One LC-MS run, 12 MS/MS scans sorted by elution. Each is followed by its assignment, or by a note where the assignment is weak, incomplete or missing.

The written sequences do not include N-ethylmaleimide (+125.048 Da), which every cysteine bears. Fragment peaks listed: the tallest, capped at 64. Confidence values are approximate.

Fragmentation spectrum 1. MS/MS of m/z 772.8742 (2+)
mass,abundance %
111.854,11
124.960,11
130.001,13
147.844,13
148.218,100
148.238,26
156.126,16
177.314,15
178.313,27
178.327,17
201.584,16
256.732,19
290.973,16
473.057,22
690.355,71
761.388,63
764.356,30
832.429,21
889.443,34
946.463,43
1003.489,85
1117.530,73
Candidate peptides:
1. LDAQNGGGAAGSSGGAVR	probable
Explained intensity: 57%
Bond coverage: 7 of 17
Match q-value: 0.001
Neutral mass: 1543.734 Da
Peak annotations: y8 = 690.355 | y9 = 761.388 | y10 = 832.429 | y11 = 889.443 | y12 = 946.463 | y13 = 1003.489 | y14 = 1117.530 | parent-NH3^2 = 764.356

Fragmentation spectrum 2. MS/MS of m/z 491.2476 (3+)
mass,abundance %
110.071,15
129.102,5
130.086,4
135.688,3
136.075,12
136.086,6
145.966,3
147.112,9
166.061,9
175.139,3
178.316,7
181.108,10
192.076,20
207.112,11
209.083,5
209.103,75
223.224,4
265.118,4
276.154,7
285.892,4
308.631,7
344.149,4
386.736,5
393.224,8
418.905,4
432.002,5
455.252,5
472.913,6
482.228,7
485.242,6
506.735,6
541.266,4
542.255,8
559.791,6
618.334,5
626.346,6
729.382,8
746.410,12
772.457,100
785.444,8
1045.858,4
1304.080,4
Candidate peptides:
1. HH(+15.99)THSAPVEAIEK	outside chance
2. HHTH(+15.99)SAPVEAIEK	outside chance
3. H(+15.99)HTHSAPVEAIEK	outside chance
Too few site-determining ions to place the modification firmly.
Neutral mass: 1470.721 Da
Peak annotations (top candidate): y1 = 147.112 | y2 = 276.154 | y7 = 785.444 | y7^2 = 393.224 | b4^2 = 265.118 | b5^2 = 308.631 | b6^2 = 344.149 | b9^2 = 506.735 | b10^2 = 542.255 | y1-H2O = 129.102 | y1-NH3 = 130.086 | parent-H2O^3 = 485.242 | Imm-H = 110.071

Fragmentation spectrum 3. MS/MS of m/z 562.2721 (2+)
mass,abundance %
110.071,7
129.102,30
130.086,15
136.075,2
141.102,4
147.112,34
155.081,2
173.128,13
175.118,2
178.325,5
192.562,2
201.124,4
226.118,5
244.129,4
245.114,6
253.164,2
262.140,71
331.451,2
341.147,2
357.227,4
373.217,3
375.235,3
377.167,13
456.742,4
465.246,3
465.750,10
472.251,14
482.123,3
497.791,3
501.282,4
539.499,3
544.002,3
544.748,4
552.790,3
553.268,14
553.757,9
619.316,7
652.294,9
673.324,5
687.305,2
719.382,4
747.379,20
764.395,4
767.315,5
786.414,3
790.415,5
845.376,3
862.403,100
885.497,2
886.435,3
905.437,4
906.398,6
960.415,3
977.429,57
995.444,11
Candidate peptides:
1. SLRDFQDDK	secure
Explained intensity: 79%
Bond coverage: 7 of 8
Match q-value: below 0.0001
Neutral mass: 1122.530 Da
Peak annotations: y1 = 147.112 | y2 = 262.140 | y3 = 377.167 | y5 = 652.294 | y6 = 767.315 | b2 = 201.124 | b3 = 357.227 | b4 = 472.251 | b5 = 619.316 | b6 = 747.379 | b7 = 862.403 | b8 = 977.429 | y1-H2O = 129.102 | y1-NH3 = 130.086 | y2-H2O = 244.129 | y2-NH3 = 245.114 | y7-NH3 = 906.398 | b7-NH3 = 845.376 | b8-NH3 = 960.415 | a2 = 173.128 | a6 = 719.382 | parent-H2O^2 = 553.268 | parent-NH3^2 = 553.757

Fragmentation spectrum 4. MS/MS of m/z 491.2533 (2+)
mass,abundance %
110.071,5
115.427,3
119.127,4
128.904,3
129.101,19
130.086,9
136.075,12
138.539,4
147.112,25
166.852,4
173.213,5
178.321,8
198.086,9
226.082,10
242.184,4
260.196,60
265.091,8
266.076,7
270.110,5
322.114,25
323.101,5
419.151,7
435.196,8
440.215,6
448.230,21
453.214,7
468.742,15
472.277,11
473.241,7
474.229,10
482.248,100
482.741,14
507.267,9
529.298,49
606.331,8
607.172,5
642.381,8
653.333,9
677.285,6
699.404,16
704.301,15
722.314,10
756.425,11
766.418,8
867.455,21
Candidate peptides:
1. NE(-18.01)GGLGPDLK	probable
Explained intensity: 75%
Bond coverage: 8 of 9
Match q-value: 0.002
Neutral mass: 980.492 Da
Peak annotations: y1 = 147.112 | y2 = 260.196 | y4 = 472.277 | y5 = 529.298 | y6 = 642.381 | y7 = 699.404 | y8 = 756.425 | y9 = 867.455 | b2 = 226.082 | b5 = 453.214 | b8 = 722.314 | y1-H2O = 129.101 | y1-NH3 = 130.086 | y2-H2O = 242.184 | b3-H2O = 265.091 | b3-NH3 = 266.076 | b4-H2O = 322.114 | b4-NH3 = 323.101 | b5-H2O = 435.196 | b8-H2O = 704.301 | a2 = 198.086 | parent-H2O^2 = 482.248 | parent-NH3^2 = 482.741 | int(GPD) = 270.110

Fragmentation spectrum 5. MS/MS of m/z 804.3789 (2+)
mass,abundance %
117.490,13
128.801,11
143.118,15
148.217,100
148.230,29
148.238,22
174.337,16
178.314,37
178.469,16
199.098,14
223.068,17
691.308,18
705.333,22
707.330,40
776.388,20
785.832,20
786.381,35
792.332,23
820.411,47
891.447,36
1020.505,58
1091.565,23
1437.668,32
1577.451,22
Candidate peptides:
1. AVGDSSAEALSAETSGR	probable
Explained intensity: 33%
Bond coverage: 5 of 16
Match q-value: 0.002
Neutral mass: 1606.743 Da
Peak annotations: y7 = 707.330 | y8 = 820.411 | y9 = 891.447 | y10 = 1020.505 | y15 = 1437.668 | a2 = 143.118

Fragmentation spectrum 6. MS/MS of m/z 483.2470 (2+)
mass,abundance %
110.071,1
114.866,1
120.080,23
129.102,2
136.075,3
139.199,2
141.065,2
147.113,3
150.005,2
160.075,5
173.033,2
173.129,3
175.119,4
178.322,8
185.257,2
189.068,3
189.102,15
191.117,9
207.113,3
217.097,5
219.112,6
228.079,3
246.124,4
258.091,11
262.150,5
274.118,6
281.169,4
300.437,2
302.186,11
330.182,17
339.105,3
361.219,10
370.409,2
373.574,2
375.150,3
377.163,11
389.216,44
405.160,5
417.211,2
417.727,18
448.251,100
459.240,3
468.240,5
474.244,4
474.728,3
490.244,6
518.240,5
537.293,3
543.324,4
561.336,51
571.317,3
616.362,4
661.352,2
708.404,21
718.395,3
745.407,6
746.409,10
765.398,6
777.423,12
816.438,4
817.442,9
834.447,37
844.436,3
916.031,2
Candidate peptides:
1. MGS(-18.01)FISVSR	probable
Explained intensity: 73%
Bond coverage: 8 of 8
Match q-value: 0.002
Neutral mass: 964.479 Da
Peak annotations: y1 = 175.119 | y2 = 262.150 | y3 = 361.219 | y4 = 448.251 | y5 = 561.336 | y5^2 = 281.169 | y6 = 708.404 | y7 = 777.423 | y7^2 = 389.216 | y8 = 834.447 | y8^2 = 417.727 | b2 = 189.068 | b3 = 258.091 | b4 = 405.160 | b5 = 518.240 | y5-H2O = 543.324 | y8-H2O = 816.438 | a4 = 377.163 | parent-H2O^2 = 474.244 | int(S(-18.01)F-CO) = 189.102 | int(S(-18.01)F) = 217.097 | int(GS(-18.01)F) = 274.118 | int(S(-18.01)FI) = 330.182 | int(S(-18.01)FIS) = 417.211 | Imm-F = 120.080

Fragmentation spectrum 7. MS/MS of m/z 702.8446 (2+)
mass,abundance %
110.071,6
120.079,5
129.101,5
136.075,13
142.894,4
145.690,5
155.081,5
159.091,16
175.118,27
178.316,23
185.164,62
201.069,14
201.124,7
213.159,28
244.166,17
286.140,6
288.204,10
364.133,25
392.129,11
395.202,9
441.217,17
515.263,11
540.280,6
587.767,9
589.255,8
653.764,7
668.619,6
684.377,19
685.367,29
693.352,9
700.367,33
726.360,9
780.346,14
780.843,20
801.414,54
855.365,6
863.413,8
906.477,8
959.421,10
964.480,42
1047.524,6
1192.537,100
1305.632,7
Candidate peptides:
1. VICYTGDVANPK	secure
Explained intensity: 58%
Bond coverage: 6 of 11
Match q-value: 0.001
Neutral mass: 1403.675 Da
Peak annotations: y2 = 244.166 | y7 = 700.367 | y8 = 801.414 | y9 = 964.480 | y10 = 1192.537 | y11 = 1305.632 | b2 = 213.159 | b3 = 441.217 | y1-H2O = 129.101 | y10-H2O^2 = 587.767 | a2 = 185.164 | int(DVA) = 286.140 | int(CY-CO) = 364.133 | int(CY) = 392.129 | Imm-Y = 136.075

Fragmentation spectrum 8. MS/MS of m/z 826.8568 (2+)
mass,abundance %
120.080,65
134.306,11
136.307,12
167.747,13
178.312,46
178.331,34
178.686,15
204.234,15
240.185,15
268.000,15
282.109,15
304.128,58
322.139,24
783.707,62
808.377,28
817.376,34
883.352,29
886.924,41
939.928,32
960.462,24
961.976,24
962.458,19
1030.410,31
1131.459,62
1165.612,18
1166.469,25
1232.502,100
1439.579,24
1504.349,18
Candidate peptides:
1. SSFVTTFDNDNYDK	probable
Explained intensity: 41%
Bond coverage: 5 of 13
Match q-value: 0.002
Neutral mass: 1651.699 Da
Peak annotations: y7 = 883.352 | y8 = 1030.410 | y9 = 1131.459 | y10 = 1232.502 | b3 = 322.139 | b3-H2O = 304.128 | Imm-F = 120.080

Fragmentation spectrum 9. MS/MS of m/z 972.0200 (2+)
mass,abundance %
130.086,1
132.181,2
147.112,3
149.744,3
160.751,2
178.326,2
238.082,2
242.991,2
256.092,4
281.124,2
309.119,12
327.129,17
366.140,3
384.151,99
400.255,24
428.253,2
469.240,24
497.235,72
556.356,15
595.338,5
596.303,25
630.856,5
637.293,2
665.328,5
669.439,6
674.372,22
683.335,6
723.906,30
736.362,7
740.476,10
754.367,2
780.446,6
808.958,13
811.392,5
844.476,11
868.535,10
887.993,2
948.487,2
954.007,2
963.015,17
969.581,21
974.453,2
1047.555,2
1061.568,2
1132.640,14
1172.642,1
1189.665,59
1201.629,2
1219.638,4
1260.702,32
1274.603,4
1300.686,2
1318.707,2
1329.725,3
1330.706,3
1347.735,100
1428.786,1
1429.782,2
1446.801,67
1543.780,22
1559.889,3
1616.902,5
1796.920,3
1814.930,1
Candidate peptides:
1. AN(-17.03)SAGIVSAGYTQALRPGVK	favoured
Neutral mass: 1942.025 Da
Peak annotations: y1 = 147.112 | y4 = 400.255 | y5 = 556.356 | y6 = 669.439 | y7 = 740.476 | y8 = 868.535 | y9 = 969.581 | y10 = 1132.640 | y11 = 1189.665 | y11^2 = 595.338 | y12 = 1260.702 | y12^2 = 630.856 | y13 = 1347.735 | y13^2 = 674.372 | y14 = 1446.801 | y14^2 = 723.906 | y15 = 1559.889 | y15^2 = 780.446 | y16 = 1616.902 | y16^2 = 808.958 | y17^2 = 844.476 | y18^2 = 887.993 | b3 = 256.092 | b4 = 327.129 | b5 = 384.151 | b6 = 497.235 | b7 = 596.303 | b8 = 683.335 | b9 = 754.367 | b10 = 811.392 | b11 = 974.453 | b14 = 1274.603 | b16 = 1543.780 | b19 = 1796.920 | y1-NH3 = 130.086 | y11-NH3 = 1172.642 | y13-H2O = 1329.725 | y13-NH3 = 1330.706 | y14-H2O = 1428.786 | y14-NH3 = 1429.782 | b3-H2O = 238.082 | b4-H2O = 309.119 | b5-H2O = 366.140 | b8-H2O = 665.328 | b9-H2O = 736.362 | a6 = 469.240 | parent-H2O^2 = 963.015

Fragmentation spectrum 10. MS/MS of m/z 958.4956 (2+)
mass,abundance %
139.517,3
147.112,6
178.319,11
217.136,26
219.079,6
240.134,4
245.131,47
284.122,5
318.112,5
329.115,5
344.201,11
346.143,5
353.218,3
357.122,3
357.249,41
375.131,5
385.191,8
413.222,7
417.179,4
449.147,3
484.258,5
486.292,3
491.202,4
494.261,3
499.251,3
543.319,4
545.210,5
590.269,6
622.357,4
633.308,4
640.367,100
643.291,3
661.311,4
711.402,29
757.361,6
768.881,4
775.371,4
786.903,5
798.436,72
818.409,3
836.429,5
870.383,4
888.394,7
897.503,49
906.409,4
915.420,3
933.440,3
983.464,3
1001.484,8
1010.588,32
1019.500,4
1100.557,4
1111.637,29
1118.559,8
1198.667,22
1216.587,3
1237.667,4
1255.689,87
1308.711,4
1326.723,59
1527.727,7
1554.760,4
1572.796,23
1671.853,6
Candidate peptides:
1. M(+15.99)LVCAGSTLVSAPGEPLK via the M+2 peak	secure
Explained intensity: 64%
Bond coverage: 12 of 17
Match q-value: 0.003
Neutral mass: 1914.977 Da (M+2 peak)
Peak annotations: y1 = 147.112 | y3 = 357.249 | y4 = 486.292 | y6 = 640.367 | y7 = 711.402 | y8 = 798.436 | y9 = 897.503 | y10 = 1010.588 | y11 = 1111.637 | y12 = 1198.667 | y13 = 1255.689 | y14 = 1326.723 | y6-H2O = 622.357 | y13-H2O = 1237.667 | y14-H2O = 1308.711 | int(PGE) = 284.122 | int(CAG) = 357.122 | int(PGEPL) = 494.261

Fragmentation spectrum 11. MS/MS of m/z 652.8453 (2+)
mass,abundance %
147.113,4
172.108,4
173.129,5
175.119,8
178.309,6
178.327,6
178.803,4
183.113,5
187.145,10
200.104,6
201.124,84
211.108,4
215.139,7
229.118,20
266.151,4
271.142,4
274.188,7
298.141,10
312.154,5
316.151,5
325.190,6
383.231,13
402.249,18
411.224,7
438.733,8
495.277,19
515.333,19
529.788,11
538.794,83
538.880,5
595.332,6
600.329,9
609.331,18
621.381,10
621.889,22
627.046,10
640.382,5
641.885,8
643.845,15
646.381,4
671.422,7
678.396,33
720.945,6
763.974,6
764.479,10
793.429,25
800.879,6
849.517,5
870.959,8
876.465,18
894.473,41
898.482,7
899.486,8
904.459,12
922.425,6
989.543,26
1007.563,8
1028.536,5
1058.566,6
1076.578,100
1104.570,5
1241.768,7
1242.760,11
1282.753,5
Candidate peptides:
1. DISLT(-18.01)DYIQVR	favoured
Neutral mass: 1303.676 Da
Peak annotations: y1 = 175.119 | y2 = 274.188 | y3 = 402.249 | y4 = 515.333 | y5 = 678.396 | y6 = 793.429 | y7 = 876.465 | y7^2 = 438.733 | y8 = 989.543 | y8^2 = 495.277 | y9 = 1076.578 | y9^2 = 538.794 | y10^2 = 595.332 | b2 = 229.118 | b3 = 316.151 | y9-H2O = 1058.566 | y9-H2O^2 = 529.788 | b2-H2O = 211.108 | b3-H2O = 298.141 | b4-H2O = 411.224 | a2 = 201.124 | parent-H2O^2 = 643.845 | int(LT(-18.01)D) = 312.154

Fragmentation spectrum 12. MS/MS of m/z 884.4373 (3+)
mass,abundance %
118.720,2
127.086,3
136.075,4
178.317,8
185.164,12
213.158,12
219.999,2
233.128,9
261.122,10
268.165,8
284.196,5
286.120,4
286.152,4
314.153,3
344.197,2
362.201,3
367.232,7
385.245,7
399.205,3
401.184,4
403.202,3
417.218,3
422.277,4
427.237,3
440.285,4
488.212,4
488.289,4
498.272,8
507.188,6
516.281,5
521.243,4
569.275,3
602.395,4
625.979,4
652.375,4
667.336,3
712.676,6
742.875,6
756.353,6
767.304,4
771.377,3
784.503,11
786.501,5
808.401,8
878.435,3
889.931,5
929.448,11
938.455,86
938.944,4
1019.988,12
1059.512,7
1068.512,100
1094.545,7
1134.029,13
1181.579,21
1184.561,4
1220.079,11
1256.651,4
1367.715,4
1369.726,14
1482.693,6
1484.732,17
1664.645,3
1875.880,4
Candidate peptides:
1. VLATMPYPYMN(+0.98)GSLH(+15.99)LGHGFTISK	uncertain
2. VLATMPYPYMN(+0.98)GSLHLGH(+15.99)GFTISK	uncertain
Too few site-determining ions to place the modification firmly.
Neutral mass: 2650.290 Da
Peak annotations (top candidate): y6 = 652.375 | y13 = 1369.726 | y14 = 1484.732 | y14^2 = 742.875 | y15^2 = 808.401 | y16^2 = 889.931 | y17 = 1875.880 | y17^2 = 938.455 | y18^2 = 1019.988 | y19^2 = 1068.512 | y20^2 = 1134.029 | y21^2 = 1184.561 | y22^2 = 1220.079 | b2 = 213.158 | b3 = 284.196 | b4 = 385.245 | b5 = 516.281 | y17-H2O^2 = 929.448 | y19-H2O^2 = 1059.512 | b4-H2O = 367.232 | b5-H2O = 498.272 | a2 = 185.164 | a5 = 488.289 | parent-H2O^3 = 878.435 | int(PY-CO) = 233.128 | int(PY) = 261.122 | int(ATMP) = 401.184 | int(LATM) = 417.218 | int(PYMN(+0.98)) = 507.188 | int(PYPYMN(+0.98)) = 767.304 | Imm-Y = 136.075

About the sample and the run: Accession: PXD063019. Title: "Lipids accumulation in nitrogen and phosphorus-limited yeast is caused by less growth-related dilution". The study's record names Yarrowia lipolytica and Rhodotorula toruloides. Sample details: strain: IFO0880; material: cells; method: label-free data-dependent acquisition, Orbitrap Fusion Lumos. Proteins were cut into peptides with trypsin. Spectra were acquired by HCD fragmentation.